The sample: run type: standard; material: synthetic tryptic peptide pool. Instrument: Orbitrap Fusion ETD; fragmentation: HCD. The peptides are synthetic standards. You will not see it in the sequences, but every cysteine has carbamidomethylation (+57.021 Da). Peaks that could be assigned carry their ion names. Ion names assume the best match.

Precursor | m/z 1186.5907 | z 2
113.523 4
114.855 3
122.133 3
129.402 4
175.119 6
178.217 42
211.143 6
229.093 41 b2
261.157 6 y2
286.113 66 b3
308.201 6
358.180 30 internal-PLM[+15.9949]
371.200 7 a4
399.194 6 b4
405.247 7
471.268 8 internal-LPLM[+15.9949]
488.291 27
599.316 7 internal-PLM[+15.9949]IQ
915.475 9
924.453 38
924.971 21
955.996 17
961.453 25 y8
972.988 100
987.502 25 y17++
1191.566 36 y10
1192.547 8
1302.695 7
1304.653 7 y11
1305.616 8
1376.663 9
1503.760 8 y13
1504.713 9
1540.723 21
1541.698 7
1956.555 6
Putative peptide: NNGLPLM[+15.9949]IQALTESQNEELNK
Match confidence: probable
Molecular formula: C99H166N28O37S
Precursor mass error: -0.9 ppm
Share of listed intensity explained: 43%
Measured neutral mass: 2371.167 Da
Order not shown by the fragments: P5-I8, Q9-A10, T12-E13, S14-L19, N20-K21